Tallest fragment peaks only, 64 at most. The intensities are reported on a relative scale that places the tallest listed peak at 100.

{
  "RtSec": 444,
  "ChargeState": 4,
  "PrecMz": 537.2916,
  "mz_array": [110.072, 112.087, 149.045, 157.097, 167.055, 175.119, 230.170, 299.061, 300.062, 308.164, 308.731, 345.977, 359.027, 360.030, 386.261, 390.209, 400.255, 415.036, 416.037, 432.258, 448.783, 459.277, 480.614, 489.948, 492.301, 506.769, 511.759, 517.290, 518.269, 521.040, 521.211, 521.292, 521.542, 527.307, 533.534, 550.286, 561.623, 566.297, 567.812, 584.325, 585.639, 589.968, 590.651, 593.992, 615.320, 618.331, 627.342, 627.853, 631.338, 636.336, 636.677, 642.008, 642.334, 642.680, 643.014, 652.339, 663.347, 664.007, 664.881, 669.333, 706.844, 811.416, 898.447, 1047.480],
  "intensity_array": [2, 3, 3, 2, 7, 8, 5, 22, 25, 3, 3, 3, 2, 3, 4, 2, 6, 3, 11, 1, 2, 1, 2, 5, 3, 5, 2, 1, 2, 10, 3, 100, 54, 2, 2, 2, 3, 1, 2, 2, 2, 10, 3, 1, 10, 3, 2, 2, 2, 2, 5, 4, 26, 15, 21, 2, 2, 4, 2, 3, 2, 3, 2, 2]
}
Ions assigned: y1 at 175.119; y3 at 390.209; y4 at 518.269; y5 at 615.320; y5^2+ at 308.164; y9^2+ at 506.769; y10^2+ at 550.286; y12^2+ at 642.334; y13^2+ at 706.844; y14^3+ at 590.651; b3^2+ at 432.258; b6^2+ at 567.812; y7-NH3 at 811.416; y8-NH3 at 898.447; precursor-CH4SO^4+ at 521.292; imm. R-NH3 at 112.087; cleaved tag at 230.170; precursor-CH4SO^4+ iso1 at 521.542
Sequence: [+229.1629]-M[+15.9949]K[+229.1629]EPSSPSGRPQSQR (99%)
Modifications: a TMT 6/10/11-plex tag on the N-terminus, oxidation on M1 and a TMT 6/10/11-plex tag on K2; Calculated mass: 2145.1366 Da; Precursor mass error: +0.3 ppm; Share of listed intensity explained: 52%; Backbone bonds with an ion: 9 of 14; Protein match: Coiled-coil-helix-coiled-coil-helix domain containing 3 (CHCHD3, A0A8V0XGC0); Species: Gallus gallus; Order taken from the database: P4-S5, P7-R10, S13-Q14

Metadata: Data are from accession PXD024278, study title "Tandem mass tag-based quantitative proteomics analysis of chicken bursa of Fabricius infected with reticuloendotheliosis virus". Taxonomy: Gallus gallus. Experimental condition: strain: specific-pathogen-free chicken; material: bursa of Fabricius; fraction: 5. Digestion of the proteins employed trypsin. Instrument: Q Exactive Plus (fragmentation by HCD).